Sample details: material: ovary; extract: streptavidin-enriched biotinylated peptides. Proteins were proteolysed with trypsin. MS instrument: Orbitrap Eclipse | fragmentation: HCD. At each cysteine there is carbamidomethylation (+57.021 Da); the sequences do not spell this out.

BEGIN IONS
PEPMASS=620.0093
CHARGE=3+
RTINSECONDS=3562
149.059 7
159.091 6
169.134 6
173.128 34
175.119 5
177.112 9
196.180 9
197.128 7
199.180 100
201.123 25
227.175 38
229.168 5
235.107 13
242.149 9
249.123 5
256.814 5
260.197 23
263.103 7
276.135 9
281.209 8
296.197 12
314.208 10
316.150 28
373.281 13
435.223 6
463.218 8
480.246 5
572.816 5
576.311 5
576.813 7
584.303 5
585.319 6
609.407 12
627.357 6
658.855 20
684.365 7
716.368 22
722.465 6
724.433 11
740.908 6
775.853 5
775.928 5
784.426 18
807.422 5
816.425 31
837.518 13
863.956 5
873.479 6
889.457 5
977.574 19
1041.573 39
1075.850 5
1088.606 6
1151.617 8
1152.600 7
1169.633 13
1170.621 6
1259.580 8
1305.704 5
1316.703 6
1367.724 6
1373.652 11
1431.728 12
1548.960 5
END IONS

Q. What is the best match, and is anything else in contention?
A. LLSLDFQGM[Oxidation]LDHVILK
Conf.: 99%

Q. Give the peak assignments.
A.
- 173.128: LS-28 internal
- 199.180: a2
- 201.123: LS internal
- 227.175: b2
- 235.107: DF-28 internal
- 260.197: y2
- 263.103: DF internal
- 276.135: FQ internal
- 296.197: b3-18
- 314.208: b3
- 316.150: SLD internal
- 373.281: y3
- 463.218: SLDF internal
- 576.311: y10-18^2+
- 576.813: y10-17^2+
- 585.319: y10^2+
- 609.407: y5
- 658.855: y11^2+
- 684.365: y12-64^2+
- 716.368: y12^2+
- 724.433: y6
- 784.426: y14-64^2+
- 807.422: y14-18^2+
- 816.425: y14^2+
- 837.518: y7
- 863.956: y15-18^2+
- 977.574: y9-64
- 1041.573: y9
- 1151.617: y10-18
- 1152.600: y10-17
- 1169.633: y10
- 1316.703: y11
- 1367.724: y12-64
- 1431.728: y12

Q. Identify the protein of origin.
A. ATP-dependent RNA helicase me31b (me31B, P23128), residues 212 to 227.

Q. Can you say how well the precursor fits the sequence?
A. Calculated m/z 620.0096 implies an error of -0.5 ppm.

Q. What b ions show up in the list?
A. b2 and b3.